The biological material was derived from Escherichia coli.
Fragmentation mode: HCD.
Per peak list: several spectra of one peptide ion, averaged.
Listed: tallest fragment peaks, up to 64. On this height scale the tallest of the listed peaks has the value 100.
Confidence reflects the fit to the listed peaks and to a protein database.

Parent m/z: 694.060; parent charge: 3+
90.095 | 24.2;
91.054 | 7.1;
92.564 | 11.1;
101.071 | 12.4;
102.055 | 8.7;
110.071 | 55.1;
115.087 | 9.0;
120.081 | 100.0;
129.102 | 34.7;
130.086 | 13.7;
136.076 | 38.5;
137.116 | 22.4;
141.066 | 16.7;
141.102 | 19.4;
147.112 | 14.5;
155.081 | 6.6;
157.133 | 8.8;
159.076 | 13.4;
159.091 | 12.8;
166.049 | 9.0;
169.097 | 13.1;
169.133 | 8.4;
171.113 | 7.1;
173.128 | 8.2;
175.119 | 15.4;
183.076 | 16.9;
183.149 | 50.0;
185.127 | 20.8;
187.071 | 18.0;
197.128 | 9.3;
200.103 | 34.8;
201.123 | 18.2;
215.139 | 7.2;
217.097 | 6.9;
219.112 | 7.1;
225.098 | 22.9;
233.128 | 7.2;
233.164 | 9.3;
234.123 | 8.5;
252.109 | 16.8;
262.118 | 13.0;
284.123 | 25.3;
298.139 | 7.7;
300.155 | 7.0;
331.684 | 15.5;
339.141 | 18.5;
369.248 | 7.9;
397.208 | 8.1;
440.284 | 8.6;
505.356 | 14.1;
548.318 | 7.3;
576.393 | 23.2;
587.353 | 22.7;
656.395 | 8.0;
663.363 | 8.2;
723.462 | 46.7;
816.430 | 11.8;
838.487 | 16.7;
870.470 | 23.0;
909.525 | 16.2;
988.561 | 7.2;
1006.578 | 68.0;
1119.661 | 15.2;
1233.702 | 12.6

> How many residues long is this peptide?
19 residues long.

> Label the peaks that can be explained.
y4 = 505.356; y5 = 576.393; y6 = 723.462; y7 = 838.487; y8 = 909.525; y9 = 1006.578; y10 = 1119.661; y11 = 1233.702; b2 = 187.071; b3 = 300.155; b4 = 397.208; y1-H2O = 137.116; y9-H2O = 988.561; a2 = 159.076; PAD internal = 284.123; SHN internal = 339.141; PLLSH internal = 548.318; H immonium = 110.071; F immonium = 120.081

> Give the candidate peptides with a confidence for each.
ADLPLLSHNLPADFAALR[+10.0083]K[+8.0142] - very high

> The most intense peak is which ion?
m/z 120.081, ion F immonium, the immonium ion of phenylalanine.

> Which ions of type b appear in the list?
b2, b3 and b4.